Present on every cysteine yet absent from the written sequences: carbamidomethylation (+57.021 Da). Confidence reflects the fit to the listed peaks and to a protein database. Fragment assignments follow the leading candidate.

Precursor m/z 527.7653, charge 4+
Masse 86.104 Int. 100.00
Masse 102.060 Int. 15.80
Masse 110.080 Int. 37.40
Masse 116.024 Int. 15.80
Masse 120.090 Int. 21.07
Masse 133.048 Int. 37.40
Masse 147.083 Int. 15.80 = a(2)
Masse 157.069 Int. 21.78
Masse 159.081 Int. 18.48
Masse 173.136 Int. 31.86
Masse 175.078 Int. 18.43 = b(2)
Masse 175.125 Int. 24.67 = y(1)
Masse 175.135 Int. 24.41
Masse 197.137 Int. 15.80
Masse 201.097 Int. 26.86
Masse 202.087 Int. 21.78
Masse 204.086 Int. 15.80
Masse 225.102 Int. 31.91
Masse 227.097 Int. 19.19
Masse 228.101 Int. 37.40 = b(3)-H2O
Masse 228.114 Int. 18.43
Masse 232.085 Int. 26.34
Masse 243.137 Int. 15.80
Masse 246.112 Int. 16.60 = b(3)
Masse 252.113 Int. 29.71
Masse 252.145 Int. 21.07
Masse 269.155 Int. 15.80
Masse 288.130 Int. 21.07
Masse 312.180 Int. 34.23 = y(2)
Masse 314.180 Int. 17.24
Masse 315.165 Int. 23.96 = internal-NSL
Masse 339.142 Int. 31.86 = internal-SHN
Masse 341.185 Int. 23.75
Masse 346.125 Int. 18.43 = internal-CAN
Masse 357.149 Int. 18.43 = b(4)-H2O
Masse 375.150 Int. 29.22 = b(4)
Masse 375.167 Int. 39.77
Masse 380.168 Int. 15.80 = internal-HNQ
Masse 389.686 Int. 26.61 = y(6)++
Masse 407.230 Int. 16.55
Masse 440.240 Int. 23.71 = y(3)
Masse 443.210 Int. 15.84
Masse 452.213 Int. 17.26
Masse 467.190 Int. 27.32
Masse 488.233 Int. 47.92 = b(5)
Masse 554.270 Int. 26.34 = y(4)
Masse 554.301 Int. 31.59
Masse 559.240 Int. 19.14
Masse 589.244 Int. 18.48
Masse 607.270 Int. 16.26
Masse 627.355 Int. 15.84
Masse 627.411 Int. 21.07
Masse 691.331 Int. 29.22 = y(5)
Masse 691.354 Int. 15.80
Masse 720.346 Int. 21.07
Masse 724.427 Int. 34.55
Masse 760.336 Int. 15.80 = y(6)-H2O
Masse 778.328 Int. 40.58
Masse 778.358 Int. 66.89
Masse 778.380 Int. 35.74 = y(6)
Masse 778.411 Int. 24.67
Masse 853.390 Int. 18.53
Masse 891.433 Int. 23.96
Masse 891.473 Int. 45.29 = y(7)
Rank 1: SSAEILACANSLISHNQHR
Est. probability: 99%
PTMs: only the fixed ones | Elemental formula: C86H142N30O30S | Precursor error: +4.4 ppm | Explained intensity: 32% | Backbone bonds with an ion: 11 of 18 | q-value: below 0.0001 | Precursor neutral mass: 2107.032 Da | Order taken from the database: L6-L12

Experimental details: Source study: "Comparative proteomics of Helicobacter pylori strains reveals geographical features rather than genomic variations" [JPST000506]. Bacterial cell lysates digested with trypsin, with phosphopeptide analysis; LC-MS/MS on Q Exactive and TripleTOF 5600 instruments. The sample: organism: Helicobacter pylori. For digestion, trypsin was used.